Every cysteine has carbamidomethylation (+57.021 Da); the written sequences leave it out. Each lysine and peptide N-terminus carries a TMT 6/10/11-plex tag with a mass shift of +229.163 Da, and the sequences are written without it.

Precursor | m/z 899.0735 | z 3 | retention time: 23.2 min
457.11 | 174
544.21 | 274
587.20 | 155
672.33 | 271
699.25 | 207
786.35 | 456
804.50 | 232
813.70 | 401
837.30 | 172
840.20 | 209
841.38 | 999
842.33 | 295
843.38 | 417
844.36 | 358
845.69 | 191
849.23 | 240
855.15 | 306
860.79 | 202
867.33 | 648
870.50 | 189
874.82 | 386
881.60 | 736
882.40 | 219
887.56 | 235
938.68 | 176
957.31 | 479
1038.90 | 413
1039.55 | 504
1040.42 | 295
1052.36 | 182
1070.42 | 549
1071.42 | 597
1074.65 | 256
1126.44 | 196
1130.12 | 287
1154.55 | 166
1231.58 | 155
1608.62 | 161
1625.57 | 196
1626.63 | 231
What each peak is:
ion	m/z
b16-H2O^2	881.60
y11	1070.42
b8	1039.55
b5	786.35
b6	843.38
b19^2	1038.90
b14^2	813.70
b8 M+1	1040.42
b3	544.21
b4	672.33
b14-H2O^2	804.50
b14 M+1	1626.63
b12^2	699.25
a9	1126.44
b14	1625.57
y11-H2O	1052.36
b9	1154.55
Potential peptides:
- NAEQNGPVDGQGDNPGPQAAEQGTD (90%)
Mods: only the fixed ones
Formula: C105[13C]4H168N33[15N]O46
Calculated monoisotopic mass: 2694.1956 Da
Mass error: +1.1 ppm
Cleavages seen: 9 of 24
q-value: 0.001
Protein: Heat shock 70 kDa protein 4 (HSPA4, P34932)
Species: Homo sapiens
Precursor neutral mass: 2694.199 Da
Peptide ends: one end was not made by the enzyme
Residues whose order the peaks leave open: N1-E3, P7-V8, G10-G12, D13-N14, P15-A19, A20-D25

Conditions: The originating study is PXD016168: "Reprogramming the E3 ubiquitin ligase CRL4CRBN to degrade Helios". The analysed material came from Homo sapiens. Sample conditions: run type: fraction series; strain: Jurkat; material: cells; health: T-cell acute lymphoblastic leukemia cell line; time: 4 hours; tmt channels: vehicle (DMSO) x3, ALV1 1 µM, ALV2 1 µM; fraction: 1. The proteins underwent trypsin digestion. Instrument = Orbitrap Fusion Lumos; fragmentation = CID. Fragments were measured at unit resolution, so match them within 0.5 m/z.